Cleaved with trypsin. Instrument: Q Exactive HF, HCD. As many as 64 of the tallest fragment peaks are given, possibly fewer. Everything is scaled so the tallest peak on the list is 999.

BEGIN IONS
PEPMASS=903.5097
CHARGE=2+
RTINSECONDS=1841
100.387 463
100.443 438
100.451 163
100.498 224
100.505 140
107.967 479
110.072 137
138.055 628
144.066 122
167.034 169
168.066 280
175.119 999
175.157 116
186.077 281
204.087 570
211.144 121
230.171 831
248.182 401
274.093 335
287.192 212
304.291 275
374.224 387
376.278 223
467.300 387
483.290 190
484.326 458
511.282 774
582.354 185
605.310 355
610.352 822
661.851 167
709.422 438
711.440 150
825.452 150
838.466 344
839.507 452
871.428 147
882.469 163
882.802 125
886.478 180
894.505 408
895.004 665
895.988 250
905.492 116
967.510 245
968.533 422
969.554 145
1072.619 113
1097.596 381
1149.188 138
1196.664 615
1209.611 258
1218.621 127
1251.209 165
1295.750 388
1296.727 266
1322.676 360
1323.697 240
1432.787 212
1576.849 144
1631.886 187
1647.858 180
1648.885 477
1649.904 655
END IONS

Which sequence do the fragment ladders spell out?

The neutral mass is 1805.005 Da for the 2+ precursor at m/z 903.5097.

Reading from the C-terminal end, the y series starts at water plus a proton (19.018):
y1 175.119: +156.101 = R
y 484.326: +309.207 = a gap that this step does not resolve
y 711.440: +227.114 = perhaps L/I + N, or Q + V (order unknown)
y 839.507: +128.067 = Q
y 1097.596: +258.089 = maybe E + E
y 1196.664: +99.068 = V
y 1295.750: +99.086 = V
Between the last y ion and the whole peptide (MH+): 510.26 = a gap that this step does not resolve

Reading the b ions from the N-terminus, with a proton (1.007) as the start:
b1 287.192: +286.185 = G with the terminal +229.16
b2 374.224: +87.032 = S
b3 511.282: +137.058 = H
b4 610.352: +99.070 = V
b5 709.422: +99.070 = V
b6 838.466: +129.044 = E
b7 967.510: +129.044 = E
b9 1209.611: +242.101 = perhaps N + Q (order unknown)
b10 1322.676: +113.065 = L/I
b 1631.886: +309.210 = a gap that this step does not resolve
From the last b ion to the whole peptide (MH+ - H2O): 156.12 = R

Given the precursor mass, the b ion at 1209.611 and the y ion at 711.440 break bonds that are 114.03 apart: N

These steps get as far as [TMT6plex]-GSHVVEEQNL<309.210>R, leaving the gaps open. L = Leu or Ile.

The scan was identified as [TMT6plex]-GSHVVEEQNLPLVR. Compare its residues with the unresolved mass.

Gap 309.210 -> PLV (309.205)
The peptide's calculated mass is 1805.000 Da.

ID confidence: 99%
Assignments:
y1	175.119
y4	484.326
y6	711.440
y7	839.507
y9	1097.596
y10	1196.664
y11	1295.750
y12	1432.787
b1	287.192
b2	374.224
b3	511.282
b4	610.352
b5	709.422
b6	838.466
b7	967.510
b9	1209.611
b9++	605.310
b10	1322.676
b10++	661.851
b13	1631.886
y4-NH3	467.300
a3	483.290
a4	582.354
precursor-H2O++	894.505
precursor-NH3++	895.004
int. LP	211.144
immonium H	110.072
whole tag	230.171